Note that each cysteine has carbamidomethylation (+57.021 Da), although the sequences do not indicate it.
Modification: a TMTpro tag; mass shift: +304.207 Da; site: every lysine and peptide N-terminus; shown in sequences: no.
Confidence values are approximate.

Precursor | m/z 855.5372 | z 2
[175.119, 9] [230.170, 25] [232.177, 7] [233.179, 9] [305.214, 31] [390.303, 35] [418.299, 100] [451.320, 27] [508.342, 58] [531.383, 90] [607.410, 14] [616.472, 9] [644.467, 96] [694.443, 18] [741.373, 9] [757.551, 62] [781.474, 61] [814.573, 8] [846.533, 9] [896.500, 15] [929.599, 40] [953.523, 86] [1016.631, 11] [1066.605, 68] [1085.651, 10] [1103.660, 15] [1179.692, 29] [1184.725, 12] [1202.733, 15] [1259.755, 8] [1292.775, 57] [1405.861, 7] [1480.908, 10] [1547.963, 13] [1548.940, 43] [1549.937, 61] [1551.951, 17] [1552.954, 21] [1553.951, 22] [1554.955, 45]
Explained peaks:
  451.320 y1
  508.342 y2
  607.410 y3
  694.443 y4
  781.474 y5
  896.500 y6
  953.523 y7
  1066.605 y8
  1179.692 y9
  1292.775 y10
  418.299 b1
  531.383 b2
  644.467 b3
  757.551 b4
  814.573 b5
  929.599 b6
  1016.631 b7
  1103.660 b8
  1202.733 b9
  1259.755 b10
  1085.651 b8-H2O
  1184.725 b9-H2O
  390.303 a1
  616.472 a3
  846.533 precursor-H2O++
  305.214 whole tag
Rank 1: LLIIGN[+0.9840]SSVGK, toss-up, 45% / ILIIGN[+0.9840]SSVGK, toss-up, 45%
Precursor neutral mass: 1709.060 Da

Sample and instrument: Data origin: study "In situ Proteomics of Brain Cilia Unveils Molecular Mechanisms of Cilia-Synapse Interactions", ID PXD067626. The origin of the sample is Mus musculus. Experimental condition: extract: streptavidin-enriched biotinylated proteins; fraction: fraction 9. Digestion enzyme: trypsin. Precursor fragmentation: HCD.